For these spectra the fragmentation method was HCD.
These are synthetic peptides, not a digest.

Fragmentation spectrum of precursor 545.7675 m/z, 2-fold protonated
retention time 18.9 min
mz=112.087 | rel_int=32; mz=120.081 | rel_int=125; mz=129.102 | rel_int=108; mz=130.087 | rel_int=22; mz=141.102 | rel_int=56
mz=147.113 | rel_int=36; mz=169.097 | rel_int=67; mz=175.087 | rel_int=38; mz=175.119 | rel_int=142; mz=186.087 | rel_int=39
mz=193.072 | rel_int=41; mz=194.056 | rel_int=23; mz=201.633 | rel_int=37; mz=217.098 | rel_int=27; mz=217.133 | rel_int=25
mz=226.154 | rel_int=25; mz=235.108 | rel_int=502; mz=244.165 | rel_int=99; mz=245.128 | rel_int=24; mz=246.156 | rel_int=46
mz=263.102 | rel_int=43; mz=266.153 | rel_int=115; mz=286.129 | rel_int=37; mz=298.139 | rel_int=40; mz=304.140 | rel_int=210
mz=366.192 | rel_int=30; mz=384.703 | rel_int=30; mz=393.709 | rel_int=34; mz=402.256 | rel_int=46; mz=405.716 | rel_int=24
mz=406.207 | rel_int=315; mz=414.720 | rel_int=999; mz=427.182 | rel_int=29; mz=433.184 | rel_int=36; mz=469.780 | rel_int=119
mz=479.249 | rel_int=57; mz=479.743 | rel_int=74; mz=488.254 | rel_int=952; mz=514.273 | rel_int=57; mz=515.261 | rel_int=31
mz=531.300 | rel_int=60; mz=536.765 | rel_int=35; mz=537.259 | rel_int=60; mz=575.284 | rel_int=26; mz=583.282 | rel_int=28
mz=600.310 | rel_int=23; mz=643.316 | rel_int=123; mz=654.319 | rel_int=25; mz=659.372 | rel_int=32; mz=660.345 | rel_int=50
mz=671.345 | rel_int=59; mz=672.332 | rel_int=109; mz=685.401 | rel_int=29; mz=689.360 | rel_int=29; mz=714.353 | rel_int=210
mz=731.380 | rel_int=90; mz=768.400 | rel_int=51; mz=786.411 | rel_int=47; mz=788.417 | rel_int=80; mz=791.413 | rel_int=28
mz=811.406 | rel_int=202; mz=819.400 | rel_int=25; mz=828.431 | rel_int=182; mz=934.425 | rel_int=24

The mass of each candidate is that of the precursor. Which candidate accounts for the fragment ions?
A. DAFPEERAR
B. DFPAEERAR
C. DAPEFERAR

B, which is DFPAEERAR. Totals of matched b and y ions: 7 for A, 12 for B and 6 for C.

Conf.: 0.99
Explained peaks: 175.12 = y1; 246.16 = y2; 402.26 = y3; 531.30 = y4; 266.15 = y4^2+; 660.35 = y5; 731.38 = y6; 366.19 = y6^2+; 828.43 = y7; 414.72 = y7^2+; 488.25 = y8^2+; 263.10 = b2; 514.27 = y4-17; 643.32 = y5-17; 714.35 = y6-17; 811.41 = y7-17; 405.72 = y7-18^2+; 406.21 = y7-17^2+; 479.25 = y8-18^2+; 479.74 = y8-17^2+; 235.11 = a2; 536.77 = precursor-18^2+; 537.26 = precursor-17^2+; 141.10 = int. PA-28; 169.10 = int. PA; 217.13 = int. FP-28; 245.13 = int. FP; 298.14 = int. PAE; 427.18 = int. PAEE; 583.28 = int. PAEER; 654.32 = int. PAEERA; 112.09 = imm(R-17); 120.08 = imm(F)